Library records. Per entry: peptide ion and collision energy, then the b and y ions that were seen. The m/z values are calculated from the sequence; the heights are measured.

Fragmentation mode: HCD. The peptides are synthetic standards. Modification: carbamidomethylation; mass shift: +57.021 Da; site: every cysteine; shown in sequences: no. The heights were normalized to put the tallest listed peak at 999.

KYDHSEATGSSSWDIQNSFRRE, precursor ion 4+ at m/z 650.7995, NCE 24
- 834.890,999 (y14^2+)
- 885.414,601 (y15^2+)
- 762.863,575 (y12^2+)
- 719.347,494 (y11^2+)
- 806.379,480 (y13^2+)
- 416.185,441 (b7^2+)
- 466.709,386 (b8^2+)
- 675.831,371 (y10^2+)
- 920.932,361 (y16^2+)
- 525.278,302 (y8^2+)
- 380.667,281 (b6^2+)
- 824.699,266 (y21^3+)
- 582.791,238 (y9^2+)
- 538.736,209 (b10^2+)
- 495.220,203 (b9^2+)
- 148.060,131 (y1)
- 831.363,126 (b7)
- 544.251,113 (b4)
- 582.252,101 (b11^2+)
- 590.612,98 (y15^3+)
- 985.454,98 (y17^2+)
- 316.145,77 (b5^2+)
- 760.326,70 (b6)
- 625.768,60 (b12^2+)
- 776.321,53 (b14^2+)
- 272.629,47 (b4^2+)
- 932.411,45 (b8)
- 694.363,44 (y5)
- 1028.970,44 (y18^2+)
- 468.736,38 (y7^2+)
- 631.283,37 (b5)
- 537.922,37 (y13^3+)

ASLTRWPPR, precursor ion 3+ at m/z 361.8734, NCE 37
- 175.119,999 (y1)
- 369.224,258 (y3)
- 555.304,224 (y4)
- 506.788,157 (y8^2+)
- 406.724,95 (b7^2+)
- 406.730,95 (y6^2+)
- 272.172,94 (y2)
- 463.272,81 (y7^2+)
- 159.076,71 (b2)

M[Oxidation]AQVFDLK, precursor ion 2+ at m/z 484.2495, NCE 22
- 260.197,999 (y2)
- 749.419,797 (y6)
- 621.361,624 (y5)
- 522.292,584 (y4)
- 219.080,508 (b2)
- 347.138,407 (b3)
- 708.302,362 (b6)
- 820.456,280 (y7)
- 446.207,279 (b4)
- 375.224,246 (y3)
- 147.113,175 (y1)
- 593.275,74 (b5)

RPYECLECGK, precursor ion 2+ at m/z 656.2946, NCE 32
- 948.424,999 (b7)
- 364.165,907 (y3)
- 204.134,599 (y2)
- 819.382,344 (b6)
- 147.113,281 (y1)
- 706.298,272 (b5)
- 1165.476,265 (b9)
- 1108.455,259 (b8)
- 493.208,185 (y4)
- 546.267,182 (b4)
- 1155.481,150 (y9)
- 766.322,89 (y6)
- 353.652,80 (b5^2+)
- 254.161,71 (b2)
- 410.195,54 (b6^2+)
- 417.224,53 (b3)
- 474.716,53 (b7^2+)
- 606.292,45 (y5)
- 895.365,44 (y7)
- 578.244,39 (y9^2+)
- 1058.428,36 (y8)
- 554.731,14 (b8^2+)

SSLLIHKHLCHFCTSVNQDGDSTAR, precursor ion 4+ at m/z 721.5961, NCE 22
- 721.691,999 (b18^3+)
- 606.284,251 (y6)
- 960.982,201 (b16^2+)
- 760.033,195 (b19^3+)
- 679.005,128 (b17^3+)
- 1018.004,102 (b17^2+)
- 434.236,100 (y4)
- 911.448,96 (b15^2+)
- 849.370,87 (y8)
- 482.210,86 (y9^2+)
- 425.188,79 (y8^2+)
- 963.413,75 (y9)
- 607.968,48 (b15^3+)
- 549.263,41 (y5)
- 817.383,40 (b21^3+)
- 817.408,40 (b13^2+)
- 531.744,24 (y10^2+)
- 246.156,23 (y2)
- 347.204,22 (y3)
- 640.991,21 (b16^3+)
- 779.041,18 (b20^3+)
- 737.393,17 (b12^2+)

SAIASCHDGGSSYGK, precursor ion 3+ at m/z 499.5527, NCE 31
- 613.249,999 (y12^2+)
- 577.730,531 (y11^2+)
- 669.791,502 (y13^2+)
- 159.076,226 (b2)
- 534.214,135 (y10^2+)
- 770.332,130 (y8)
- 204.134,123 (y2)
- 454.199,121 (y9^2+)
- 907.390,113 (y9)
- 655.305,98 (y7)
- 272.160,89 (b3)
- 147.113,65 (y1)
- 705.309,57 (y14^2+)
- 367.198,42 (y3)
- 1154.453,24 (y11)
- 598.283,22 (y6)
- 541.262,19 (y5)
- 1067.421,17 (y10)
- 343.198,12 (b4)